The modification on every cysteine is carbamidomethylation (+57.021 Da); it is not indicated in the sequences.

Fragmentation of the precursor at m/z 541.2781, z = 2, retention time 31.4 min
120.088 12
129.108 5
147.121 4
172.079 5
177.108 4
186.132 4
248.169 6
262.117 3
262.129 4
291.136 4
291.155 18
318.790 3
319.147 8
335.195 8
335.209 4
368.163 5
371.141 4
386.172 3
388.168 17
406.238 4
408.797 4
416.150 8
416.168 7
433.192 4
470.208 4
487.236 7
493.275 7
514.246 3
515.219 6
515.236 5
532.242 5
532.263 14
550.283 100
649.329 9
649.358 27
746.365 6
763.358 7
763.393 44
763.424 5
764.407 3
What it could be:
1. GGGFNVGSASTK	confident, 99%
Mods: none
Molecular formula: C45H72N14O17
Theoretical neutral mass: 1080.5200 Da
Precursor error: +20.0 ppm
Share of listed intensity explained: 66%
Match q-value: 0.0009
Protein match: Uncharacterized protein (FJT64_015400, A0A6A4X7D9)
Order not shown by the fragments: none
Peaks accounted for:
120.088 12 ?
129.108 5 ?
147.121 4 y1+
172.079 5 b3+
177.108 4 ?
186.132 4 ?
248.169 6 y2+
262.117 3 internal FN
262.129 4 ?
291.136 4 ?
291.155 18 ?
318.790 3 ?
319.147 8 b4+
335.195 8 y3+
335.209 4 ?
368.163 5 ?
371.141 4 ?
386.172 3 ?
388.168 17 ?
406.238 4 y4+
408.797 4 ?
416.150 8 b5-NH3+
416.168 7 ?
433.192 4 b5+
470.208 4 ?
487.236 7 ?
493.275 7 y5+
514.246 3 b6-H2O+
515.219 6 b6-NH3+
515.236 5 ?
532.242 5 b6+
532.263 14 parent-H2O++
550.283 100 y6+
649.329 9 ?
649.358 27 y7+
746.365 6 y8-NH3+
763.358 7 ?
763.393 44 y8+
763.424 5 ?
764.407 3 y8+ M+1

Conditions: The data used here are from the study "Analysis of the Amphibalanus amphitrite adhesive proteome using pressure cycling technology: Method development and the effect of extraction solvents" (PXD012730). Taxon: Amphibalanus amphitrite. Sample conditions: material: adhesive (gummy glue). The proteins were cleaved with trypsin. For these measurements the instrument was TripleTOF 5600.